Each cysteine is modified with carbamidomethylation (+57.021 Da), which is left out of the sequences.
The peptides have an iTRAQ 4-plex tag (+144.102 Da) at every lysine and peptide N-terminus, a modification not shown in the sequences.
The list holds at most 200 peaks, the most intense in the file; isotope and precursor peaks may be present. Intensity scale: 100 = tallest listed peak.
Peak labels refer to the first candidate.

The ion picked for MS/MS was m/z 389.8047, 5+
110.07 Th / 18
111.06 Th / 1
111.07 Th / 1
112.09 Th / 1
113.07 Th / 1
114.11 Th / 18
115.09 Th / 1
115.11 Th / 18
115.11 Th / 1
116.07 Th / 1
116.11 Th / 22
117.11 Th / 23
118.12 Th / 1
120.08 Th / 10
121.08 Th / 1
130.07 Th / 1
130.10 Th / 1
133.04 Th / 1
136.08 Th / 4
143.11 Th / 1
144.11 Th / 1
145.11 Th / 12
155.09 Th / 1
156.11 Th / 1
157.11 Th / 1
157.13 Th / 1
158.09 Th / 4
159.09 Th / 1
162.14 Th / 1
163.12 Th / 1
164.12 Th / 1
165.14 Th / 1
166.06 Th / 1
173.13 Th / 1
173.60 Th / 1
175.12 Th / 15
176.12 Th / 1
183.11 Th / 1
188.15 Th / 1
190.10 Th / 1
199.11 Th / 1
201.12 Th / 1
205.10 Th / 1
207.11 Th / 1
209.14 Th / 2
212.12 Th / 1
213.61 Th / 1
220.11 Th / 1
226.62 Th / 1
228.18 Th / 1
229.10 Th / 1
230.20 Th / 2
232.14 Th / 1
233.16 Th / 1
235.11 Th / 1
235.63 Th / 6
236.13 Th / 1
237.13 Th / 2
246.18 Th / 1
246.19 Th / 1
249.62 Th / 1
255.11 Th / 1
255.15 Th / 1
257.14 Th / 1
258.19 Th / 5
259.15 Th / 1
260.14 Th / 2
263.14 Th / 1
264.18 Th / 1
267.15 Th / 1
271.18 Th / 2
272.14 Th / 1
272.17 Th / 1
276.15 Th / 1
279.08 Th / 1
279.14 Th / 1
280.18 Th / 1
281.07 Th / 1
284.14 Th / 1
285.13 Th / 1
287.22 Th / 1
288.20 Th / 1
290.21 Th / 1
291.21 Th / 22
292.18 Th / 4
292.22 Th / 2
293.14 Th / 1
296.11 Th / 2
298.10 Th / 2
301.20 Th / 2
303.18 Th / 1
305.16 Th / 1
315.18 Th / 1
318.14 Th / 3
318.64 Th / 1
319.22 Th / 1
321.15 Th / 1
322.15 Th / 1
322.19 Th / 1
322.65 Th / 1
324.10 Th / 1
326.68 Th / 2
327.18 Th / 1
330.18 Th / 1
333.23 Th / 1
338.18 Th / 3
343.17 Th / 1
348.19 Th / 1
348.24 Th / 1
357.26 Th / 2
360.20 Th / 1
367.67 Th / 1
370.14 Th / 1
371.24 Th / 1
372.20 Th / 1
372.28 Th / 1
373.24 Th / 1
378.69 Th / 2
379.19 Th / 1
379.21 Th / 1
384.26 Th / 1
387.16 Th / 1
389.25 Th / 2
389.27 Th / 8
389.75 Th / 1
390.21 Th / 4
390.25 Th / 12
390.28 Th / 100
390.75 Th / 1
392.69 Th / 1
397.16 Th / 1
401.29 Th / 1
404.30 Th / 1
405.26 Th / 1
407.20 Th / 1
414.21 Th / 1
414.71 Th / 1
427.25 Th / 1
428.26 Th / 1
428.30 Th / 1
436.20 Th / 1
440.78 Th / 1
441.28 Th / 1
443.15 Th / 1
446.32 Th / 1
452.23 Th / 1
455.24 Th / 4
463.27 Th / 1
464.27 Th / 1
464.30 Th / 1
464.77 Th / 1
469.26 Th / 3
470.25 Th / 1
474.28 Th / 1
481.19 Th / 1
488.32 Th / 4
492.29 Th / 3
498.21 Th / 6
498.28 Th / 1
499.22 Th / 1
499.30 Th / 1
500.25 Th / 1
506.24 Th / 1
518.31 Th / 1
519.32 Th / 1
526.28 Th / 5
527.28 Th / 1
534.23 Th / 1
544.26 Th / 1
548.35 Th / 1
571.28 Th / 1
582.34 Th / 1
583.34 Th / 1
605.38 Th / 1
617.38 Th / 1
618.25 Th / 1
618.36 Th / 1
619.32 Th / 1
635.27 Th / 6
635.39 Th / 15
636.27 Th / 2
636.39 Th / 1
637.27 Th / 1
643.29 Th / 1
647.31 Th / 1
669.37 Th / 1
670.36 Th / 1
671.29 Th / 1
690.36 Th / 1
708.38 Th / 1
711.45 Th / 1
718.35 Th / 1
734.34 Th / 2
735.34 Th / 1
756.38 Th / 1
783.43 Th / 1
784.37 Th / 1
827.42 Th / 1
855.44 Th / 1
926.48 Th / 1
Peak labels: 175.12: y1+ +R, 338.18: y2+ +Y, 498.21: y3+ +C, 635.27: y4+ +H, 318.14: y4++, 734.34: y5+ +V, 367.67: y5++, 436.20: y6++ +H, 258.19: b1+ +I, 357.26: b2+ +V, 428.30: b3+ +A, 464.27: b7++, 157.11: y1-H2O+, 158.09: y1-NH3+, 321.15: y2-NH3+, 481.19: y3-NH3+, 618.25: y4-NH3+, 230.20: a1+, 387.16: internal-DRD, 397.16: internal-VHC, 500.25: internal-LDRD, 534.23: internal-DRDF, 110.07: imm H, 112.09: imm R-NH3, 120.08: imm F, 133.04: imm C(cam), 136.08: imm Y, 145.11: intact tag, 114.11: tag reporter, 115.11: tag reporter, 115.11: tag reporter, 116.11: tag reporter, 117.11: tag reporter, 111.07: imm H iso1, 118.12: tag reporter iso1, 121.08: imm F iso1, 176.12: y1+ iso1, 318.64: y4++ iso1, 464.77: b7++ iso1, 499.22: y3+ iso1, 636.27: y4+ iso1, 637.27: y4+ iso2, 735.34: y5+ iso1
Match: IVALDRDFHVHCYR (99%)
Molecular formula: C84[13C]3H133N26[15N]O22S
Calculated mass: 1943.9910 Da
Precursor error: -2.0 ppm
Intensity explained: 38%
Bonds covered: 10 of 13
Protein: Lipoma-preferred partner homolog (Lpp, Q8BFW7)
Position in protein: 556-569
Taxon: Mus musculus
Neutral mass: 1943.987 Da
Residues the ladder does not order: L4-D7

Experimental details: The biological material was derived from Mus musculus. Experimental condition: material: sperm; itraq mix: Cmtm4 knockout and wild type. The proteins were cleaved with trypsin. Instrument for these spectra: Q Exactive.